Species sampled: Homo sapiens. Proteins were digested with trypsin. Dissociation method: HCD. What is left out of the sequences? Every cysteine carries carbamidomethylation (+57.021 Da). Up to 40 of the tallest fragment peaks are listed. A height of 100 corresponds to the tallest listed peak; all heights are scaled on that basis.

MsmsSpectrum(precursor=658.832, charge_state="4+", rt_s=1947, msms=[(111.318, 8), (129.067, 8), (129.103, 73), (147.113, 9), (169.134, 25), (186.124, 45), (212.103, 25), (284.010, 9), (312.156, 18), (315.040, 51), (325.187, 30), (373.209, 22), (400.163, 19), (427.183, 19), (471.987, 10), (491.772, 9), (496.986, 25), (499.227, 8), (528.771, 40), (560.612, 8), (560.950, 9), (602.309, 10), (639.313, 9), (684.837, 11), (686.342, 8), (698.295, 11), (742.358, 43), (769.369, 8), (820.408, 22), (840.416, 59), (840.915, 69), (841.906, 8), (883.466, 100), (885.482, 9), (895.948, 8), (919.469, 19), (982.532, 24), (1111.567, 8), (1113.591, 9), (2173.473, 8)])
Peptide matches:
#1 GKPNIGQEQPVDDAAEVPQREPEK isolated at M+1	45%
#2 GKPN[+0.9840]IGQEQPVDDAAEVPQREPEK	20%
#3 GKPNIGQ[+0.9840]EQPVDDAAEVPQREPEK	15%
#4 GKPNIGQEQ[+0.9840]PVDDAAEVPQREPEK	10%
Neutral mass: 2631.299 Da (M+1 peak)
Fragment annotation, taking the likeliest candidate: 129.10: y1-H2O, 147.11: y1, 186.12: b2, 312.16: int PVD, 325.19: int PNI, 373.21: y3, 427.18: int PVDD, 491.77: y8²⁺, 560.61: y15³⁺, 560.95: y15³⁺+i, 639.31: int PNIGQE, 684.84: y12²⁺, 742.36: y13²⁺, 840.42: y15²⁺, 840.92: y15²⁺+i, 883.47: y7, 982.53: y8, 1111.57: y9